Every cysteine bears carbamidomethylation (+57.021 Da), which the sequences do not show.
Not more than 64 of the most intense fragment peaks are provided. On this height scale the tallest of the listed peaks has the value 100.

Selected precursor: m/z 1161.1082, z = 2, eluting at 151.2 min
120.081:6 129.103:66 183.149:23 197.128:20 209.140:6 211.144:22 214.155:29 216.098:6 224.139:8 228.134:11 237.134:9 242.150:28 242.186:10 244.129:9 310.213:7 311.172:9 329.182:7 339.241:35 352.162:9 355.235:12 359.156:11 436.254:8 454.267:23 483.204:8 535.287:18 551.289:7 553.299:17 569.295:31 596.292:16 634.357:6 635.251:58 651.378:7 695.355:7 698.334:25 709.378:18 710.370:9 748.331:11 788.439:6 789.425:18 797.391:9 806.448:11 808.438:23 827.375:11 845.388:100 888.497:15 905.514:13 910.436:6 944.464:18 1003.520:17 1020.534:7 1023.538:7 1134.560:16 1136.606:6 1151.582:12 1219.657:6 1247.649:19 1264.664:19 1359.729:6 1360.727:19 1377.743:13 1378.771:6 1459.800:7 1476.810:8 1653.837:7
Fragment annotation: 183.149 = int. PL-CO | 197.128 = int. VP | 209.140 = int. VH-CO | 211.144 = int. PL | 214.155 = a2 | 216.098 = int. NT | 224.139 = b2-H2O | 228.134 = int. IN | 237.134 = int. VH | 242.150 = b2 | 242.186 = int. LK | 244.129 = int. KD | 310.213 = int. IVP | 311.172 = int. INT-H2O | 329.182 = int. INT | 352.162 = int. HVD | 355.235 = b3 | 359.156 = int. KDD | 454.267 = int. PLKD | 553.299 = b5-NH3 | 635.251 = y5 | 651.378 = b6-H2O | 698.334 = int. PLKDDE | 748.331 = y6 | 788.439 = b7-H2O | 789.425 = b7-NH3 | 806.448 = b7 | 827.375 = y7-H2O | 845.388 = y7 | 888.497 = b8-NH3 | 905.514 = b8 | 944.464 = y8 | 1003.520 = b9-NH3 | 1020.534 = b9 | 1134.560 = b10-NH3 | 1151.582 = b10 | 1247.649 = b11-NH3 | 1264.664 = b11 | 1359.729 = b12-H2O | 1360.727 = b12-NH3 | 1377.743 = b12 | 1459.800 = b13-NH3 | 1476.810 = b13
Proposed peptides:
  QLINTVHVDMLIVPLKDDEE 99%
Modified residues: none | Formula: C102H169N25O34S | Monoisotopic mass: 2320.1984 Da | Share of listed intensity explained: 70% | Protein: Universal stress protein (uspA, B4F019) | Protein positions: 125-144 | Measured neutral mass: 2320.202 Da | Residues whose order the peaks leave open: Q1-L2, N4-H7, K16-E20

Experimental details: Species listed for the study: Candida albicans and Proteus mirabilis HI4320. The sample: strain: HI4320; medium: KBM cell culture medium; treatment: none (unconditioned medium); time: 5 h. The protease here was trypsin. Source instrument: Q Exactive HF.